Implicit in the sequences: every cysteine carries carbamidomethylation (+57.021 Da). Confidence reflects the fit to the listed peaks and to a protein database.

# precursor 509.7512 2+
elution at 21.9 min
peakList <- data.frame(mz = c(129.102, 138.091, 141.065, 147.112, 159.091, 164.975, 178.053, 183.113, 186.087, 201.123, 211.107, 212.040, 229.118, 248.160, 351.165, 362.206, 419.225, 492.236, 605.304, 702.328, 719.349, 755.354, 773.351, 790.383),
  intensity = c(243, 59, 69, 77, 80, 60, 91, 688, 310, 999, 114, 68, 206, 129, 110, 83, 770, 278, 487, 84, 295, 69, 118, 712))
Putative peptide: EVANWGNTK, 0.99
Mods: none; Molecular formula: C44H67N13O15; Theoretical neutral mass: 1017.4880 Da; Precursor mass error: -0.1 ppm; Explained intensity: 76%; Backbone bonds with an ion: 7 of 8; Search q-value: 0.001; Precursor neutral mass: 1017.488 Da; Order not fixed by the main ion series: E1-V2
Assigned peaks: 129.10 y1-H2O | 147.11 y1 | 159.09 imm. W | 186.09 int AN | 201.12 a2 | 211.11 b2-H2O | 229.12 b2 | 248.16 y2 | 362.21 y3 | 419.23 y4 | 605.30 y5 | 702.33 y6-NH3 | 719.35 y6 | 773.35 y7-NH3 | 790.38 y7

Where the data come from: The sample: organism: Medusavirus; material: purified virus particles; extract: whole virion proteins, tryptic digest; genome: AP018495. The proteins underwent trypsin digestion. The instrument was Q Exactive Plus.